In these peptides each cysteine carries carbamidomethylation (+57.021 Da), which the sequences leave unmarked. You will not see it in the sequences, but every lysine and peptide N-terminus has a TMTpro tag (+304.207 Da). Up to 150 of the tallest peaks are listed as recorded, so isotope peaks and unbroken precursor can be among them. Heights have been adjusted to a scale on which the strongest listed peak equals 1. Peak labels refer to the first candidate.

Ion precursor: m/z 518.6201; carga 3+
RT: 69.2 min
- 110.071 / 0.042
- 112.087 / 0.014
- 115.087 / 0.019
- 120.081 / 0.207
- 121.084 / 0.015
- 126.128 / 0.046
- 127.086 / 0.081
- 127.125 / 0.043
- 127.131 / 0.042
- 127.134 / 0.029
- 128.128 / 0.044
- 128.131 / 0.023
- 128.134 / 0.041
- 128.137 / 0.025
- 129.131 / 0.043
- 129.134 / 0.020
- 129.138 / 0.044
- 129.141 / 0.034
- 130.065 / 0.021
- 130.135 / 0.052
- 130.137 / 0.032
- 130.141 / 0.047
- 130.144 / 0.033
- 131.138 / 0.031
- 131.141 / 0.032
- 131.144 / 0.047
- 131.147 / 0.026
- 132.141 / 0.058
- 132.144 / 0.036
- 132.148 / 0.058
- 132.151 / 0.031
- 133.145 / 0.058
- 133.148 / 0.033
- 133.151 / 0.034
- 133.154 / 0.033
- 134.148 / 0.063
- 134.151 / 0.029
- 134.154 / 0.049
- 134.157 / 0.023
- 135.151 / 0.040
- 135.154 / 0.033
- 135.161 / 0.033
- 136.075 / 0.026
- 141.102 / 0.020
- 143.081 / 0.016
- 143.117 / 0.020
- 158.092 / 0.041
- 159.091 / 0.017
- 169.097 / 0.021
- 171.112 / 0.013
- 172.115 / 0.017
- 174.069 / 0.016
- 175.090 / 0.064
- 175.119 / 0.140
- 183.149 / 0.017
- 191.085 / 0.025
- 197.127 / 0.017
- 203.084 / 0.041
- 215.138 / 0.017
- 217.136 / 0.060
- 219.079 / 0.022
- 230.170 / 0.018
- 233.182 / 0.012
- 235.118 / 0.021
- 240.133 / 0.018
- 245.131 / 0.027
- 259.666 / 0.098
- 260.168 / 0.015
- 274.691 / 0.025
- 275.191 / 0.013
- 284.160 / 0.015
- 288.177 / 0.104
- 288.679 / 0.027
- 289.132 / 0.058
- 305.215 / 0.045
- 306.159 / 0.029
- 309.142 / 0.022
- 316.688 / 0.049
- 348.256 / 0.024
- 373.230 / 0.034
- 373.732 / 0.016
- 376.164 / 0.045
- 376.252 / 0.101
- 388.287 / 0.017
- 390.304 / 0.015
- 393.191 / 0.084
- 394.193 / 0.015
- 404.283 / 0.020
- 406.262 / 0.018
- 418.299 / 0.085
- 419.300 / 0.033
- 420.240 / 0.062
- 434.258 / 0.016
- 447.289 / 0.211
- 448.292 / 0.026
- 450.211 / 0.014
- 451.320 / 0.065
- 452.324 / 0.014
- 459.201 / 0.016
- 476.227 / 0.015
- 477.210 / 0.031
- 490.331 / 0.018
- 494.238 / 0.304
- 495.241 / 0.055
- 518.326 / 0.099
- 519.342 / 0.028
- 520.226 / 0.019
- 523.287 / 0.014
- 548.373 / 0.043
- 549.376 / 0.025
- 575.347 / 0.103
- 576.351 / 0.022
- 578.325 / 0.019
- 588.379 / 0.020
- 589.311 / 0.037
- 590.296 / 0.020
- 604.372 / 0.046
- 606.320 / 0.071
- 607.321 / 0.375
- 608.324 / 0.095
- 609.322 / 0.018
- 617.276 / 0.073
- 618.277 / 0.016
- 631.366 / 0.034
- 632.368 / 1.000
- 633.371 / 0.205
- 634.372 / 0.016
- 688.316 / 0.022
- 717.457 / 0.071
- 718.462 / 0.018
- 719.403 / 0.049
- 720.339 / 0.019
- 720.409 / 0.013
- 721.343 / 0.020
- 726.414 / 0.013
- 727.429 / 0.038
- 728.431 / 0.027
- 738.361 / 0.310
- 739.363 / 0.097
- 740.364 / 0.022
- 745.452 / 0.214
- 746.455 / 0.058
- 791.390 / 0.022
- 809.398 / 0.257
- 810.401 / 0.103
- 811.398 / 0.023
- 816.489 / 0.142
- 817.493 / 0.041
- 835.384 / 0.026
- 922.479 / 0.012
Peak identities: immonium R-17 (112.087), int AA-28 (115.087), tag reporter (126.128), tag reporter (127.125), tag reporter (127.131), tag reporter (127.134), tag reporter (128.128), tag reporter (128.131), tag reporter (128.134), tag reporter (128.137), tag reporter (129.131), tag reporter (129.134), tag reporter (129.138), tag reporter (129.141), tag reporter (130.135), tag reporter (130.137), tag reporter (130.141), tag reporter (130.144), tag reporter (131.138), tag reporter (131.141), tag reporter (131.144), tag reporter (131.147), tag reporter (132.141), tag reporter (132.144), tag reporter (132.148), tag reporter (132.151), tag reporter (133.145), tag reporter (133.148), tag reporter (133.151), tag reporter (133.154), tag reporter (134.148), tag reporter (134.151), tag reporter (134.154), tag reporter (134.157), tag reporter (135.151), tag reporter (135.154), tag reporter (135.161), int AA (143.081), int GL-28 (143.117), y1-17 (158.092), int GL (171.112), int AM-28 (175.090), y1 (175.119), int SM-28 (191.085), int LT-18 (197.127), int AM (203.084), int LT (215.138), int ML-28 (217.136), int SM (219.079), int ML (245.131), y2-17 (289.132), intact tag (305.215), y2 (306.159), a1 (348.256), y3-17 (376.164), b1 (376.252), y3 (393.191), y3 13C (394.193), b2 (447.289), b2 13C (448.292), y4-18 (476.227), y4-17 (477.210), a3 (490.331), y4 (494.238), y4 13C (495.241), b4 (575.347), b4 13C (576.351), y5-18 (589.311), y5-17 (590.296), a5 (604.372), y5 (607.321), y5 13C (608.324), y5 13C2 (609.322), b5 (632.368), b5 13C (633.371), b5 13C2 (634.372), a6 (717.457), a6 13C (718.462), y6-17 (721.343), y6 (738.361), y6 13C (739.363), y6 13C2 (740.364), b6 (745.452), b6 13C (746.455), y7-18 (791.390), y7 (809.398), y7 13C (810.401), y7 13C2 (811.398), b7 (816.489), b7 13C (817.493), y8 (922.479)
Sequence: AAAGGLAMLTSMR (confident)
Mods: only the fixed ones; Formula: C59[13C]7H117N17[15N]2O19S2; Error: -0.3 ppm; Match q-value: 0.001; Taxon: Homo sapiens; Residues whose order the peaks leave open: A3-G4

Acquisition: The sample was obtained from Homo sapiens. Sample conditions: material: cells. Protein digestion was performed with trypsin. Fragmented using HCD.